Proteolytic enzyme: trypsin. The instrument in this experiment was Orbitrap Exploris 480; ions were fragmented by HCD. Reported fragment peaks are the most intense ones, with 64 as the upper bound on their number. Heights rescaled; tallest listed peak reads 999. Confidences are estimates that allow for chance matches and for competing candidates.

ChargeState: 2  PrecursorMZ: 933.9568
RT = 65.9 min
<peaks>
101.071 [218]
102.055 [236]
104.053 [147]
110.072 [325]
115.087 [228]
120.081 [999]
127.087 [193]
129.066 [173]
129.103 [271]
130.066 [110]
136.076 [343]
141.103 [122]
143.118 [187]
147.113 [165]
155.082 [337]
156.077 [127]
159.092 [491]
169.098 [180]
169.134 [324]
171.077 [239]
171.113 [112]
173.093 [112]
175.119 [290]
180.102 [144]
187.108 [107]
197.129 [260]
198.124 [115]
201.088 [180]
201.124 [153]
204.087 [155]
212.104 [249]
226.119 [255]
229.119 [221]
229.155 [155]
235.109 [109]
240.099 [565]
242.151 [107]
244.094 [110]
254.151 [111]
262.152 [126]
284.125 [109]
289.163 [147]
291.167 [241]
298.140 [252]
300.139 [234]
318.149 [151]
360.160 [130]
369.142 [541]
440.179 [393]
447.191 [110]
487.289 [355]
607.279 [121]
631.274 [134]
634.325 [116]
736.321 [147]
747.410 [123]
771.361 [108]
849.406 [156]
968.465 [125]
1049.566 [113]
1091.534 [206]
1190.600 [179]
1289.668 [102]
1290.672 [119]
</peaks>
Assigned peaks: 147.113 y1 +K | 607.279 y5 | 736.321 y6 +E | 849.406 y7 +I | 1091.534 y9 +EL | 1190.600 y10 +V | 1289.668 y11 +V | 318.149 b3 +MSV | 129.103 y1-H2O | 300.139 b3-H2O | 102.055 imm. E | 104.053 imm. M | 1290.672 y11 iso1
Likeliest peptide: MSVMEVVELIEAMEEK
Reliability: 90%
Other contenders: none
Formula: C79H135N17O28S3; Calculated mass: 1865.8825 Da; Error: +8.9 ppm; Intensity explained: 17%; Bonds covered: 8 of 15; Precursor neutral mass: 1865.899 Da; Cleavage: one end was not made by the enzyme